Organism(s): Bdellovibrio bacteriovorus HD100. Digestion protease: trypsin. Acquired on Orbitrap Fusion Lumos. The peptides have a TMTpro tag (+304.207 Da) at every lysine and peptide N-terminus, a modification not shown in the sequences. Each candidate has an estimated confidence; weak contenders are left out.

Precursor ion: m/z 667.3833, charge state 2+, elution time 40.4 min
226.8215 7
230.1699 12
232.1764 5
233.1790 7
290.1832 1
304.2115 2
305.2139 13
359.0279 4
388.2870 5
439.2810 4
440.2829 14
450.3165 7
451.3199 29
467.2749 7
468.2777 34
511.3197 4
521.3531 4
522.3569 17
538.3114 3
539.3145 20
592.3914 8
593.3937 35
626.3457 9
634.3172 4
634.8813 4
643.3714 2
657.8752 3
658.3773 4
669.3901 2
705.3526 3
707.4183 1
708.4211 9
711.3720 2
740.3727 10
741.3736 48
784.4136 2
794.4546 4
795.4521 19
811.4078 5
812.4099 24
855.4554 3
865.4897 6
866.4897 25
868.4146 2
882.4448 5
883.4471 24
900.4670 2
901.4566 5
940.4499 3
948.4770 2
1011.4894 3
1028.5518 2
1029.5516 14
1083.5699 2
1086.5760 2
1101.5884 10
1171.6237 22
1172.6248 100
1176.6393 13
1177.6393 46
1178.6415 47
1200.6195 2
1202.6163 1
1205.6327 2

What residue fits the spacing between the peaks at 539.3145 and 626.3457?
The gap comes to 87.0312. The residue that fits is serine (S), residue mass 87.0320.

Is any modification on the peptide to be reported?
Negative.

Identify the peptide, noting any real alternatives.
YASDAAK
Reliability: 99%

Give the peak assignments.
451.3199 (y1), 522.3569 (y2), 593.3937 (y3), 708.4211 (y4), 795.4521 (y5), 866.4897 (y6), 468.2777 (b1), 539.3145 (b2), 626.3457 (b3), 741.3736 (b4), 812.4099 (b5), 883.4471 (b6), 440.2829 (a1), 511.3197 (a2), 784.4136 (a5), 855.4554 (a6), 658.3773 (prec-H2O^2), 305.2139 (cleaved tag)

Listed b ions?
b1, b2, b3, b4, b5 and b6.